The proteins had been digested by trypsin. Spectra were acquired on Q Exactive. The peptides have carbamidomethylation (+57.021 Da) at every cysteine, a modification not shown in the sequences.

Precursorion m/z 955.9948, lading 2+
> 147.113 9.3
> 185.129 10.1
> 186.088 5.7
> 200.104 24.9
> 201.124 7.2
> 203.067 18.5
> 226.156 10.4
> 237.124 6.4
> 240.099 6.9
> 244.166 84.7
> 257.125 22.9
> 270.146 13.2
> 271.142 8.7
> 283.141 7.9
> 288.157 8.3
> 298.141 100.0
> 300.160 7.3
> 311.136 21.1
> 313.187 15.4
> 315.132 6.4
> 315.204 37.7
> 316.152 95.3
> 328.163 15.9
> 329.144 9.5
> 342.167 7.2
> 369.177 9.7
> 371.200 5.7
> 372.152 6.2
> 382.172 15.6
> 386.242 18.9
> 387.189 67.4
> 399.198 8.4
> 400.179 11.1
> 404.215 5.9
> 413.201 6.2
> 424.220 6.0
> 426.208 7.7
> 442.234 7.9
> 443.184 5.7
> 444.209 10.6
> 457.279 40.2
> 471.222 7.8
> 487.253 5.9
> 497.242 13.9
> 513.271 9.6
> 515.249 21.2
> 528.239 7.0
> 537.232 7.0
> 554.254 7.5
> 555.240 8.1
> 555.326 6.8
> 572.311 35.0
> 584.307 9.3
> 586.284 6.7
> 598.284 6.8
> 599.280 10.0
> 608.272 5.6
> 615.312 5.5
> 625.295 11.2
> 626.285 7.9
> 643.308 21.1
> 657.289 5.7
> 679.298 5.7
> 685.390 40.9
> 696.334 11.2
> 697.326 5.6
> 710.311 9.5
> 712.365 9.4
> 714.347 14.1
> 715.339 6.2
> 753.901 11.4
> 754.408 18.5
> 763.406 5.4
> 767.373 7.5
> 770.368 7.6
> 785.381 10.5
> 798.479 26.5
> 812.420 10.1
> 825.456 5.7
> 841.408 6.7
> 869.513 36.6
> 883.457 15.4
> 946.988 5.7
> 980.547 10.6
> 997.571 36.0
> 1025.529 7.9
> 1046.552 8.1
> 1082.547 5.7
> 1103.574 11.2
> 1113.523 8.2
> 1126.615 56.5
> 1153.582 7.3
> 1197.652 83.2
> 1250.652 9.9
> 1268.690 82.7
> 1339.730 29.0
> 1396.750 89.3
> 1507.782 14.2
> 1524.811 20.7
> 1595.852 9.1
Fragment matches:
298.141 → b3-H2O
316.152 → b3
1396.750 → y15
244.166 → y2
1197.652 → y12
1268.690 → y13
387.189 → b4
1126.615 → y11
685.390 → y7
457.279 → y5
315.204 → y3
869.513 → y9
997.571 → y10
572.311 → y6
1339.730 → y14
798.479 → y8
200.104 → internal-AQ
257.125 → internal-AQG
515.249 → b5
643.308 → b7
1524.811 → y16
386.242 → y4
754.408 → y16-H2O 2+ 13C
203.067 → b2
328.163 → internal-AQGA
313.187 → internal-LAQ
1507.782 → y16-NH3
714.347 → b8
497.242 → b5-H2O
753.901 → y16-H2O 2+
625.295 → b7-H2O
696.334 → b8-H2O
980.547 → y10-NH3
785.381 → b9
226.156 → y2-H2O
185.129 → internal-LA
369.177 → b4-H2O
147.113 → y1
1595.852 → y17
271.142 → internal-GAAA
288.157 → a3
1113.523 → b12
555.240 → b6-NH3
442.234 → internal-EQAI
626.285 → b7-NH3
554.254 → b6-H2O
767.373 → b9-H2O
201.124 → internal-SL
487.253 → a5
186.088 → internal-QG
946.988 → prec-H2O 2+
615.312 → a7
Ranking:
- DSLAQGAAAEQAIIDAAAPK, probability 0.99
PTMs: none; Formula: C81H135N23O30; Share of listed intensity explained: 78%; Order not shown by the fragments: D1-S2